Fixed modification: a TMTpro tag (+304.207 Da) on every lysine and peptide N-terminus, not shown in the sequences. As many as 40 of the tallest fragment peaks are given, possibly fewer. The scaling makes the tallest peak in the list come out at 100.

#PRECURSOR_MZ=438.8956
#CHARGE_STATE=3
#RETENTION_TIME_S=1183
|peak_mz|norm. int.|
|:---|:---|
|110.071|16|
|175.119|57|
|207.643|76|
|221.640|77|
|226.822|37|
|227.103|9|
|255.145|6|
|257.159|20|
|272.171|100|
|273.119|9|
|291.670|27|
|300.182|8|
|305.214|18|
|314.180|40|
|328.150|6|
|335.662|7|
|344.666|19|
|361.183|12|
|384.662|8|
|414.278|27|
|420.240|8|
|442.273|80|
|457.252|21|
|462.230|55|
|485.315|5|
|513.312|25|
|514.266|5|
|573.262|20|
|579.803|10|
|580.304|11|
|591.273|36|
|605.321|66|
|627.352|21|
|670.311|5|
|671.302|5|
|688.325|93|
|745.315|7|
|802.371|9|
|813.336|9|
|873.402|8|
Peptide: HANPQ[Deamidated]TADR [0.99]
Modifications: deamidation on Q5; Molecular formula: C48[13C]7H88N16[15N]2O19; Theoretical neutral mass: 1313.6649 Da; Matched intensity: 63%; Backbone bonds with an ion: 7 of 8; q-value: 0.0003
Fragment assignments: 110.07 = Imm-H; 175.12 = y1; 221.64 = b1^2+; 227.10 = internal PQ[Deamidated]; 257.16 = b2^2+; 273.12 = y2-NH3; 305.21 = cleaved tag; 314.18 = b3^2+; 328.15 = internal PQ[Deamidated]T; 335.66 = y6-H2O^2+; 344.67 = y6^2+; 361.18 = y3; 414.28 = a1; 442.27 = b1; 462.23 = y4; 485.32 = a2; 513.31 = b2; 573.26 = y5-H2O; 591.27 = y5; 627.35 = b3; 670.31 = y6-H2O; 671.30 = y6-NH3; 688.33 = y6; 802.37 = y7; 873.40 = y8

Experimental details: The protease used was trypsin. Acquisition was done on Orbitrap Fusion Lumos.